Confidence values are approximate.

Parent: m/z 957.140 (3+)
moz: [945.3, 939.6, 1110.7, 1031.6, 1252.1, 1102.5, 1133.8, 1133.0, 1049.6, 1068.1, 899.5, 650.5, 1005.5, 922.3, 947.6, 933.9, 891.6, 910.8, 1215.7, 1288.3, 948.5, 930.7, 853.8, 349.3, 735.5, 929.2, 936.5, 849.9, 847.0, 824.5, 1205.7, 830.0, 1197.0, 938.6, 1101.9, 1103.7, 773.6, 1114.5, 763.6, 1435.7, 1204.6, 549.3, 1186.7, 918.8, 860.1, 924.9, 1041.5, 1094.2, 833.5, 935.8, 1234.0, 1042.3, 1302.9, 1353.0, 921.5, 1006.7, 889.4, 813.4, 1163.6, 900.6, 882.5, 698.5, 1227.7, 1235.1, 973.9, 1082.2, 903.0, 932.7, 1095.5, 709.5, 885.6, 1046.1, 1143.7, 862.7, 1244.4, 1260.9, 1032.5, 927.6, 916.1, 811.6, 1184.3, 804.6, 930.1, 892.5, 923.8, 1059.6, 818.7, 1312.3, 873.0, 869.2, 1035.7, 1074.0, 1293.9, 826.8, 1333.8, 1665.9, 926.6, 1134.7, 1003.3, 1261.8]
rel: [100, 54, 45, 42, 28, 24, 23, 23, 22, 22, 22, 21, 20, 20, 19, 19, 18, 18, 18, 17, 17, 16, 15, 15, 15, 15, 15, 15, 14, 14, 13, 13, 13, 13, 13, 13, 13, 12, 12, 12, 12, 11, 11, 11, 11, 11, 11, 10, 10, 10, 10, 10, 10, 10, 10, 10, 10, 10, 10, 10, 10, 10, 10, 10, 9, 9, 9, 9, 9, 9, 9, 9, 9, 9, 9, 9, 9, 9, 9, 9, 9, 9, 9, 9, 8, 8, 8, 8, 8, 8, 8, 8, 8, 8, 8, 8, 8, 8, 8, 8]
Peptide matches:
- YITDLENSLNNSATEAQNQITSLTTK: 99%
Formula: C120H197N33O48
Cleavages seen: 13 of 25
Neutral mass: 2868.398 Da
Marked peaks:
1110.7 b20^2+
1031.6 b9-H2O
1133.8 y10
1049.6 b9
1068.1 y20^2+
650.5 y6
891.6 y8
349.3 y3
735.5 b6
936.5 b8
824.5 b15-H2O^2+
763.6 y7
1435.7 b13
1204.6 b22^2+ or y11
549.3 y5
860.1 b16-H2O^2+
833.5 b15^2+
1302.9 b24-H2O^2+
1163.6 b10
1032.5 b9-H2O 13C
892.5 y8 13C
869.2 b16^2+
1333.8 y12
1665.9 b15
1134.7 y10 13C

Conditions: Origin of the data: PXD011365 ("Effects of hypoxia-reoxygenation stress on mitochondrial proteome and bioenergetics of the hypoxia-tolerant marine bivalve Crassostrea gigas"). Taxonomy: Magallana gigas. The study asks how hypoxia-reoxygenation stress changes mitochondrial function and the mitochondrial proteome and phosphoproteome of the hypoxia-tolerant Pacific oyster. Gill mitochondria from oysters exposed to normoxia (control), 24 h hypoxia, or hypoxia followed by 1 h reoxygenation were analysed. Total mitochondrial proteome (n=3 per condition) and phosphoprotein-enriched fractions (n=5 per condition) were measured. Conditions of this sample: material: gill mitochondria; extract: phosphoprotein-enriched mitochondrial proteins. The peptides result from digestion with trypsin. MS2 resolution: low (0.5 m/z tolerance).